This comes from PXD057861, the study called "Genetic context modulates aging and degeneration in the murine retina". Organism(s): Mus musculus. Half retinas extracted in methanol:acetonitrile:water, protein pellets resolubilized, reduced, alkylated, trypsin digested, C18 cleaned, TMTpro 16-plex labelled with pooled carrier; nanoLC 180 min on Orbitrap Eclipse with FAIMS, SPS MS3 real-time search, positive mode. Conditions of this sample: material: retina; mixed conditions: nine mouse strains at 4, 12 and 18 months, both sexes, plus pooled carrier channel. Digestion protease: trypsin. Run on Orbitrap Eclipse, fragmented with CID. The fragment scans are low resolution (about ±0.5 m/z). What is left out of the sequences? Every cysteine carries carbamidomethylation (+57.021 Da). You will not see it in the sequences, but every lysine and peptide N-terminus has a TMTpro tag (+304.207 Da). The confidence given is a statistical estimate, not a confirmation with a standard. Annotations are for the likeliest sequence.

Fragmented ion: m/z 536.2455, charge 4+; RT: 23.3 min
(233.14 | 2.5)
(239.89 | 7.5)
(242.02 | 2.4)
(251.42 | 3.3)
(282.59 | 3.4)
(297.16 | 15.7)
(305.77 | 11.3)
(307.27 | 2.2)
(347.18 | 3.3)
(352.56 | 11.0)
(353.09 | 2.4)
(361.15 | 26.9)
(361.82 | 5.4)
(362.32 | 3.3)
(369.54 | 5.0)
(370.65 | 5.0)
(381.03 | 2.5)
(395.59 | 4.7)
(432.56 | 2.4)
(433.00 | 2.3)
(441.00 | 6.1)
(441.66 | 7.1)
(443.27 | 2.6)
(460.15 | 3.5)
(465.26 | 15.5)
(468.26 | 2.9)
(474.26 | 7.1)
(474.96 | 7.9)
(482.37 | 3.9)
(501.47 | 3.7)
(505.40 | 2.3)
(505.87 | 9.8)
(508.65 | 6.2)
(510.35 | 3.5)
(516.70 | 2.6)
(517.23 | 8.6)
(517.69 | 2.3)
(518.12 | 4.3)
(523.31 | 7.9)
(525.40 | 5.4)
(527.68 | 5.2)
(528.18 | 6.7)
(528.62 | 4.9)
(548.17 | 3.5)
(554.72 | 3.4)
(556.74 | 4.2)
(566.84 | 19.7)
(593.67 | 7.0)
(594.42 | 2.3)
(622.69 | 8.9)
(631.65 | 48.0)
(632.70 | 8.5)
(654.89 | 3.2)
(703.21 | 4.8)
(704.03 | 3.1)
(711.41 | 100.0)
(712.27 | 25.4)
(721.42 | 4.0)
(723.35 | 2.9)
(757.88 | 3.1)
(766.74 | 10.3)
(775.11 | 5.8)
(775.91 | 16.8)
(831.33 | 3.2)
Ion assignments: y3 +ATR 347.18, y9 2+ 566.84, y10 2+ +E 631.65, y11 2+ +C 711.41, y12 3+ +Q 517.23, b1 +C 465.26, b3 +QQ 721.42, b3 2+ 361.15, b5 2+ +CE 505.87, y7 3+ or b2 2+ 297.16
Top candidate: CQQCEDQQREEATR
P(correct): 99%
Modified residues: only the fixed ones
Calculated mass: 2140.9551 Da
Share of listed intensity explained: 46%
Cleavages seen: 6 of 13
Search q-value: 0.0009
From protein: Sarcolemmal membrane-associated protein (Slmap, Q3URD3)
Organism: Mus musculus